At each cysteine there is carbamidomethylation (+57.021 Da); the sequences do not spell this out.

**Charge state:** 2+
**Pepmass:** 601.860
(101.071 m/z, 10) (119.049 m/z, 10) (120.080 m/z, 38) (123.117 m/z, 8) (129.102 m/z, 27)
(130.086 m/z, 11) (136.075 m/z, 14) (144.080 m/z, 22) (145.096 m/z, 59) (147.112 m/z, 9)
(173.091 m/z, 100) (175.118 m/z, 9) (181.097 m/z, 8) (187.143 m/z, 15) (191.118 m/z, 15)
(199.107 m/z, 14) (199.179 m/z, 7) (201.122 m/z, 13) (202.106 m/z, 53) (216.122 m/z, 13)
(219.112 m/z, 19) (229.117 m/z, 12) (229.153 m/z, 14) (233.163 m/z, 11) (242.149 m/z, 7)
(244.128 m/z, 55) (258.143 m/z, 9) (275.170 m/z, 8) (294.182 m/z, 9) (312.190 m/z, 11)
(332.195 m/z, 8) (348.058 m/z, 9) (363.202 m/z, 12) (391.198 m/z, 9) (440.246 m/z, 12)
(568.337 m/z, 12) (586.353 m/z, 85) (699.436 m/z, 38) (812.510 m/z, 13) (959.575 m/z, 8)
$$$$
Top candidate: TAAFIIPTLQK
Probability correct: 0.99
Runners-up: none found
Modifications: none; Formula: C57H95N13O15; Intensity explained: 71%; Bond coverage: 7 of 10; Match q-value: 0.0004; From protein: ATP-dependent RNA helicase DHH1 (DASC09_008860, A0AAV5QFQ7); Position in protein: 81-91; Order not fixed by the main ion series: T1-A2, P7-L9
Labelled peaks: b2 (173.09), y5 (586.35), a2 (145.10), b3 (244.13), imm. F (120.08), y6 (699.44), y1-H2O (129.10), int. AF (219.11), int. AF-CO (191.12), int. PT (199.11), int. PTLQ (440.25), y5-H2O (568.34), a4 (363.20), int. IPT (312.19), y1-NH3 (130.09), imm. Q (101.07), b4 (391.20), y1 (147.11), int. IPT-H2O (294.18), y2-NH3 (258.14), int. AFI (332.20), int. PT-H2O (181.10), y2 (275.17), int. LQ (242.15)

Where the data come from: Organism of origin: Saccharomycopsis capsularis. Experimental condition: strain: NRRL Y-17639; genotype: tRNA-Leu(CAG) deletion; material: cells; medium: YPD agar; time: 3 days vegetative growth. Proteolysis: trypsin. The instrument used was Q Exactive. Fragment m/z values are singly charged equivalents where a charge could be assigned, and as recorded otherwise.